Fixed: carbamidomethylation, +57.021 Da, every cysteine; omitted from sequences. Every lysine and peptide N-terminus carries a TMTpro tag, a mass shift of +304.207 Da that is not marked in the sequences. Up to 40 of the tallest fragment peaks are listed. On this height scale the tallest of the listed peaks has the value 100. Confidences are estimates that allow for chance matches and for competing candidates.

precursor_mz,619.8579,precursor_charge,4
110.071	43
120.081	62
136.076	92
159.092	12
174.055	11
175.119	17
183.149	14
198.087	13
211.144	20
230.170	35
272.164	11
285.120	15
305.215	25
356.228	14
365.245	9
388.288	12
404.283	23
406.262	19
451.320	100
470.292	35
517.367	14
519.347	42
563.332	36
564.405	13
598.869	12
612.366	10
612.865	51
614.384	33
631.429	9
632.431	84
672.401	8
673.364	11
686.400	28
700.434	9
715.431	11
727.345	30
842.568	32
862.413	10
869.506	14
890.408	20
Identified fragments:
ion	m/z
y1 +K	451.320
y2 +Y	614.384
y3 +T	715.431
b3²⁺ +SKD	470.292
b4²⁺ +W	563.332
b5²⁺ +V	612.865
b6²⁺ +F	686.400
imm(F)	120.081
imm(Y)	136.076
imm(W)	159.092
intact tag	305.215
Best match: SKDWVFLNYTYK, probability 99%
Modifications: only the fixed ones | Chemical formula: C100[13C]21H181N19[15N]6O29 | Explained intensity: 46% | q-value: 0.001 | Neutral mass: 2475.402 Da | Order taken from the database: S1-D3, L7-Y9

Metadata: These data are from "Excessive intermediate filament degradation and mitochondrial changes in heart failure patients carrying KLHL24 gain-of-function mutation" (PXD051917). The sample is from Homo sapiens. The enzyme used for digestion was trypsin. Mass spectrometer: Orbitrap Exploris 480. Fragmentation method: HCD.